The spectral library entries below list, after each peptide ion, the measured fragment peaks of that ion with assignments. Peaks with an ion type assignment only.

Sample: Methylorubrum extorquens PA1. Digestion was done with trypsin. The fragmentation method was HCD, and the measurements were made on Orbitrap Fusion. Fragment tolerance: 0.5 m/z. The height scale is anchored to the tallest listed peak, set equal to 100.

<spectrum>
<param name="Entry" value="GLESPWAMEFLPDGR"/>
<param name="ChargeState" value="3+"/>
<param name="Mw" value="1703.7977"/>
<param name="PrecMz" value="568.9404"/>
<mz>834.6 833.4 705.5 704.4 660.0 557.4 445.1 444.1 232.2 222.6 175.1 171.1 159.2 158.1 143.2 120.2</mz>
<i>14.11 25.93 14.38 58.74 17.72 38.50 16.92 95.41 100.00 41.48 21.50 18.40 24.34 14.90 41.67 37.11</i>
<ann>"y7+i" "y7" "y6+i" "y6" "y11^2" "y5" "y4+i" "y4" "y2" "y4^2" "y1" "b2" "W immonium" "y1-17" "a2" "F immonium"</ann>
</spectrum>
Estimated confidence: 99%

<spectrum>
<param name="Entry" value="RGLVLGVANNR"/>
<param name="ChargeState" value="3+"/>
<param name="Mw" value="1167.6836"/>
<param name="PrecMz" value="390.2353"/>
<mz>695.5 667.5 631.4 630.3 597.4 596.4 573.3 539.4 475.2 474.2 427.3 426.2 404.2 403.2 386.2 327.3 186.2 175.2 157.1 129.1</mz>
<i>12.05 7.81 16.52 47.90 28.39 56.54 10.37 8.89 17.42 100.00 28.08 74.46 7.70 25.78 7.86 16.87 6.97 10.52 11.69 32.64</i>
<ann>"b7" "a7" "y6+i" "y6" "b6+i" "b6" "y5" "b5" "y4+i" "y4" "b4+i" "b4" "y3+i" "y3" "y3-17" "b3" "a2" "y1" "y1-18" "a1"</ann>
</spectrum>
Estimated confidence: 99%